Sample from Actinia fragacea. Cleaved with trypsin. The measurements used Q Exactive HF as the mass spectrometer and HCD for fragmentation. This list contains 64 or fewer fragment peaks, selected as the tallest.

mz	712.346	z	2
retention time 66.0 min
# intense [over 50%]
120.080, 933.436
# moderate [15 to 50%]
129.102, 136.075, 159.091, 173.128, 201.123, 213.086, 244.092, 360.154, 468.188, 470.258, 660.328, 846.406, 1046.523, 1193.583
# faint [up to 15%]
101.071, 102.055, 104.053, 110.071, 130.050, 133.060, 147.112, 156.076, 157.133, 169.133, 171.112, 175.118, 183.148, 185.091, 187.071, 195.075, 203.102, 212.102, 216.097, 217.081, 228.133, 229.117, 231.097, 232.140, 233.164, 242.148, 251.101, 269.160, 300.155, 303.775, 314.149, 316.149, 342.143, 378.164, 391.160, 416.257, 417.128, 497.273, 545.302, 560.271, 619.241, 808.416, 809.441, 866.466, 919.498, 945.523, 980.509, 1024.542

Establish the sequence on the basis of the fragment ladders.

The precursor's neutral mass is 1422.677 Da, given m/z 712.346 and charge 2+.

The y-ion series, read from the C-terminus, with a start of 19.018 (water plus a proton):
y1 175.118: +156.100 = R
y2 232.140: +57.022 = G
y4 416.257: +184.117 = a mass that would fit A + L/I
y5 545.302: +129.045 = E
y6 660.328: +115.026 = D
y7 846.406: +186.078 = W
y8 933.436: +87.030 = S
y9 1046.523: +113.087 = L/I
y10 1193.583: +147.060 = F
From: last y ion; to: whole peptide (MH+); difference: 230.10 = a mass that would fit E + T, or M + V

The b series is read from the N-terminus and starts from a proton (1.007):
b2 231.097: +230.090 = a mass that would fit E + T, or M + V
b3 378.164: +147.067 = F

These singly charged ions give only part of the sequence: [230.090 Da]FLSWDE[184.117 Da]GR. L is written for L/I.

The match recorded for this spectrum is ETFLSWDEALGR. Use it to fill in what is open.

- ET: calculated 230.090, observed 230.090
- AL: calculated 184.121, observed 184.117
Peptide mass: 1422.678 Da (calculated).

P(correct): 0.99
Annotation: 102.055: a1, 120.080: immonium F, 159.091: immonium W, 171.112: internal LG, 173.128: internal LS-CO, 175.118: y1, 201.123: internal LS, 203.102: a2, 213.086: b2-H2O, 231.097: b2, 232.140: y2, 242.148: internal ALG, 360.154: b3-H2O, 378.164: b3, 416.257: y4, 545.302: y5, 560.271: b5-H2O, 660.328: y6, 846.406: y7, 933.436: y8, 1046.523: y9, 1193.583: y10